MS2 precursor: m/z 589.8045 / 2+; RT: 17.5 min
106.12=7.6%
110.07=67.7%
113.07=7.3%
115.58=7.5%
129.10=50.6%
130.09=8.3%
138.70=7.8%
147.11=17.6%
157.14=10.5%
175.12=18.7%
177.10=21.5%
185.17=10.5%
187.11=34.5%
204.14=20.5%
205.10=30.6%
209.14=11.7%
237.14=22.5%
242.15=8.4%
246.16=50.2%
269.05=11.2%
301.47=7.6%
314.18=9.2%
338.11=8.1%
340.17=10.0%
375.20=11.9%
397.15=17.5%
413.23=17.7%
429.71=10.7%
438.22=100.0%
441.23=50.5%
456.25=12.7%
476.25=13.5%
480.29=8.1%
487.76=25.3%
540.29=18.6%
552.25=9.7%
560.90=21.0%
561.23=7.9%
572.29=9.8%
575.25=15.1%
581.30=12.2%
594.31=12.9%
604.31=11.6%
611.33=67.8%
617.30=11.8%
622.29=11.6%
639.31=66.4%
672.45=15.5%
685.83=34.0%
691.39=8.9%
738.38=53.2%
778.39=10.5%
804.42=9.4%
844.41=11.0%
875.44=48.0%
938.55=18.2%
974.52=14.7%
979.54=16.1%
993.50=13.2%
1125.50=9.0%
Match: GFVHVYTGNGK, 99%
Modifications: none; Formula: C54H79N15O15; Precursor error: +5.5 ppm
Fragment matches: 147.11: y1; 204.14: y2; 375.20: y4; 476.25: y5; 639.31: y6; 738.38: y7; 875.44: y8; 438.22: y8 2+; 974.52: y9; 487.76: y9 2+; 205.10: b2; 441.23: b4; 540.29: b5; 804.42: b7; 129.10: y1-H2O; 130.09: y1-NH3; 187.11: y2-NH3; 622.29: y6-NH3; 429.71: y8-NH3 2+; 177.10: a2; 413.23: a4; 209.14: int. VH-CO; 237.14: int. VH; 110.07: imm. H

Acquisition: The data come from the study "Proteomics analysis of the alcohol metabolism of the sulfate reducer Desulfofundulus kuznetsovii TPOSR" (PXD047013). Taxonomy: Desulfofundulus sp. TPOSR. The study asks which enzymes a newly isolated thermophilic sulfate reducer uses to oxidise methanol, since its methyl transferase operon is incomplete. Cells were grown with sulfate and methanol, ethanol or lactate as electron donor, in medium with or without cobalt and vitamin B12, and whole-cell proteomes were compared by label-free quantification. Experimental condition: strain: TPOSR (DSM 110707); genome: GCF_011393055.1; material: cells; treatment: lactate (20 mM) as electron donor; time: mid-exponential phase. The proteins underwent trypsin digestion. Spectra from Orbitrap Exploris 480, fragmentation method HCD.